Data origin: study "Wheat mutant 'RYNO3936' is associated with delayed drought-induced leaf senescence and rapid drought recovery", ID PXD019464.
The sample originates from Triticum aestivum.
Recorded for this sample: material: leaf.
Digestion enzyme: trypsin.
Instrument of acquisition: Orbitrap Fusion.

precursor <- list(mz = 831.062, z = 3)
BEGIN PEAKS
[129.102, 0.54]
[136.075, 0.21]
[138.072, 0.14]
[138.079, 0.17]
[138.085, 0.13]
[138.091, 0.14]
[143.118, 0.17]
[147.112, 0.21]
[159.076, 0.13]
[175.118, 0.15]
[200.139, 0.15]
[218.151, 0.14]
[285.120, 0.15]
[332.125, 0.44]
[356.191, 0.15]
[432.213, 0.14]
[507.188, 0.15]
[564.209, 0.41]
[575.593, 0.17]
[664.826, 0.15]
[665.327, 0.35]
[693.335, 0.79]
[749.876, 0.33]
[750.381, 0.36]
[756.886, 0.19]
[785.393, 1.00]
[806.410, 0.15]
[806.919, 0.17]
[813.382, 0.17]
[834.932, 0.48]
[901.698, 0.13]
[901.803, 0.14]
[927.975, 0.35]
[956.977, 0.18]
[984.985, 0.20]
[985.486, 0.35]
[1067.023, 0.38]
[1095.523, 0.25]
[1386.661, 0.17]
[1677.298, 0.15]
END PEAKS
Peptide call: GGSTGYDNAVALPAGGRGDEEE(cam)LAK (10%); else GGSTGYDNAVALPAGGRGDEE(cam)ELAK (10%); else GGSTGYDNAVALPAGGRGDE(cam)EELAK (10%); else GGSTGYDNAVALPAGGRGD(cam)EEELAK (10%); else other (60%)
The site of the modification is ambiguous.
Measured neutral mass: 2490.164 Da
Identified fragments for the leading candidate: 129.102 [y1-H2O], 136.075 [immonium Y], 147.112 [y1], 200.139 [y2-H2O], 218.151 [y2], 285.120 [b4-H2O], 356.191 [int. NAVA], 693.335 [y13(2+)], 749.876 [y14(2+)], 750.381 [y14(2+) isotope], 785.393 [y15(2+)], 834.932 [y16(2+)], 984.985 [y19(2+)], 985.486 [y19(2+) isotope]